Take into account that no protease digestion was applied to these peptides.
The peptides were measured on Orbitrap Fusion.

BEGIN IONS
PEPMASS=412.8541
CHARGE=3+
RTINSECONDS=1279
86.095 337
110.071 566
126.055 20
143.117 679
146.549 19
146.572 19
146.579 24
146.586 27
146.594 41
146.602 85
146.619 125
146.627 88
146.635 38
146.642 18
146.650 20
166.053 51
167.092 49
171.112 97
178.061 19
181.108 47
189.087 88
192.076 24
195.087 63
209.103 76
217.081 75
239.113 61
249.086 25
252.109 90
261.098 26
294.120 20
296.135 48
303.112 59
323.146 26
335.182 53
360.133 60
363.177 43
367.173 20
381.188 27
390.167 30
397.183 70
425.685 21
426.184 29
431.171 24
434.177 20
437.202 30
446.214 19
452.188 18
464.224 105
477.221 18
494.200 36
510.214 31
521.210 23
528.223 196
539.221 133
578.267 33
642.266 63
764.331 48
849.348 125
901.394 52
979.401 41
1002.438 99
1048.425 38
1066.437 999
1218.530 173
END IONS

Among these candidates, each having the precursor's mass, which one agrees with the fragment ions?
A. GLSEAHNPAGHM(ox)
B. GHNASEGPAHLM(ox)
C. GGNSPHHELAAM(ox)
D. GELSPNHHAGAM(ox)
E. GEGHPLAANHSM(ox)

The peptide is GLSEAHNPAGHM(ox) (A). Tally of matched b and y ions: 11 for A, 2 for B, 1 for C, 2 for D and 1 for E.

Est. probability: 0.99
Explained peaks: imm L/I 86.095 | imm H 110.071 | a2 143.117 | y1 166.053 | internal GH-CO 167.092 | b2 171.112 | internal AH-CO 181.108 | internal SE-CO 189.087 | internal GH 195.087 | internal AH 209.103 | internal SE 217.081 | y2-CH4SO 239.113 | internal HN 252.109 | y3-CH4SO 296.135 | y2 303.112 | internal AHN 323.146 | y3 360.133 | internal PAGH 363.177 | y4-CH4SO 367.173 | y7^2 390.167 | y8^2 425.685 | y4 431.171 | internal EAHN 452.188 | y5-CH4SO 464.224 | y5 528.223 | y6-CH4SO 578.267 | y6 642.266 | y9 979.401 | y10-CH4SO 1002.438 | y10-H2O 1048.425 | y10 1066.437